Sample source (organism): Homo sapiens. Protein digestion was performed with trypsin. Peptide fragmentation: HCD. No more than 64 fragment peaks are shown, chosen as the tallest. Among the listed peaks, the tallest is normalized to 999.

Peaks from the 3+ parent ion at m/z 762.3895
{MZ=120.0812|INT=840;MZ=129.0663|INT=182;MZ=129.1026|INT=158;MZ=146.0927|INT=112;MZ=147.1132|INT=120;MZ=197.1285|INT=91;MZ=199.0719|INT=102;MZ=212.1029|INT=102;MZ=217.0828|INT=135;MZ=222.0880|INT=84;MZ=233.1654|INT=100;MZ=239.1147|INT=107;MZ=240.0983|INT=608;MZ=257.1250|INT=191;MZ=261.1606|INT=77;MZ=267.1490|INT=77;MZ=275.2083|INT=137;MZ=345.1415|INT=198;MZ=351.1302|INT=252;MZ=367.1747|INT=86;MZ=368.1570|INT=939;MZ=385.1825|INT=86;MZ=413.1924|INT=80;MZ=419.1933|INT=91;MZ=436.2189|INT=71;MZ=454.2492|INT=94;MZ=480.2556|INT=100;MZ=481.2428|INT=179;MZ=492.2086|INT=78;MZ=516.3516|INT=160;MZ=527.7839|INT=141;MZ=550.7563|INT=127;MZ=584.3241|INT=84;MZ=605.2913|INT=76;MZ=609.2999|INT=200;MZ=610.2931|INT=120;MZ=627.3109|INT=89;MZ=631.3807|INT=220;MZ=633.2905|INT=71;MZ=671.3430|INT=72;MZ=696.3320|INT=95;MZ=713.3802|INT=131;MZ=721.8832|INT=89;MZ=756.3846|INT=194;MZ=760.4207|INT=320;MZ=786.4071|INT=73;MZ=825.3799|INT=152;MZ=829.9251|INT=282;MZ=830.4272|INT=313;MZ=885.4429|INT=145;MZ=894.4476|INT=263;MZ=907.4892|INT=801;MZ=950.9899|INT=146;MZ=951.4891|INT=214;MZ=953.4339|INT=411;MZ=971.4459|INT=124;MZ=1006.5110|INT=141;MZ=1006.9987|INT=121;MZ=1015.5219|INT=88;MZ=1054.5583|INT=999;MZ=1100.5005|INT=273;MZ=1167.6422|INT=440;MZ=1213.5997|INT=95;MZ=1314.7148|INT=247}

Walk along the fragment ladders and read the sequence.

The precursor, m/z 762.3895 with charge state 3+, has neutral mass 2284.147 Da.

y series, C-terminal end first, starting from the mass of water plus a proton (19.018):
y1 147.1132: +128.0954 = K
y2 275.2083: +128.0951 = K
y4 516.3516: +241.1433 = a gap that may be L/I + Q (this step gives no order)
y5 631.3807: +115.0291 = D
y6 760.4207: +129.0400 = E
y7 907.4892: +147.0685 = F
y8 1054.5583: +147.0691 = F
y9 1167.6422: +113.0839 = L/I
y10 1314.7148: +147.0726 = F
Going from the last y ion to the whole peptide (MH+): 970.44 = a stretch of undetermined residues

b-ion series, N-terminus onward, starting at 1.007 (a proton):
b2 257.1250: +256.1177 = tentatively Q + Q
b3 385.1825: +128.0575 = Q
b5 627.3109: +242.1284 = a gap that may be E + L/I, or K + N (this step gives no order)
b ion 971.4459: +344.1350 = a stretch of undetermined residues

Partial sequence: [256.1177 Da]Q[242.1284 Da][344.1350 Da]FLFFED[241.1433 Da]KK. I and L are not distinguished.

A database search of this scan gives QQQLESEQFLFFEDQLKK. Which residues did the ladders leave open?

The gap of 256.1177 is QQ, calculated 256.117.
The gap of 242.1284 is LE, calculated 242.127.
The gap of 344.1350 is SEQ, calculated 344.133.
The gap of 241.1433 is QL, calculated 241.143.
Peptide mass: 2284.138 Da (calculated).

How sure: 0.99
Marked peaks:
imm(F): 120.0812
y1-H2O: 129.1026
y1: 147.1132
int(ES-H2O): 199.0719
int(ES): 217.0828
int(FL-CO): 233.1654
b2-H2O: 239.1147
b2-NH3: 240.0983
b2: 257.1250
int(FL): 261.1606
y2: 275.2083
int(SEQ): 345.1415
b3-H2O: 367.1747
b3-NH3: 368.1570
b3: 385.1825
y7(2+): 454.2492
b4-H2O: 480.2556
b4-NH3: 481.2428
int(SEQF): 492.2086
y4: 516.3516
y8(2+): 527.7839
y9(2+): 584.3241
b5-H2O: 609.2999
b5: 627.3109
y5: 631.3807
b6-H2O: 696.3320
y11-NH3(2+): 713.3802
y11(2+): 721.8832
precursor-H2O(3+): 756.3846
y6: 760.4207
y12(2+): 786.4071
b7-H2O: 825.3799
y13(2+): 829.9251
y13(2+)+i: 830.4272
y14-H2O(2+): 885.4429
y14(2+): 894.4476
y7: 907.4892
y15(2+): 950.9899
y15(2+)+i: 951.4891
b8-H2O: 953.4339
b8: 971.4459
y16-NH3(2+): 1006.5110
y8: 1054.5583
b9-H2O: 1100.5005
y9: 1167.6422
y10: 1314.7148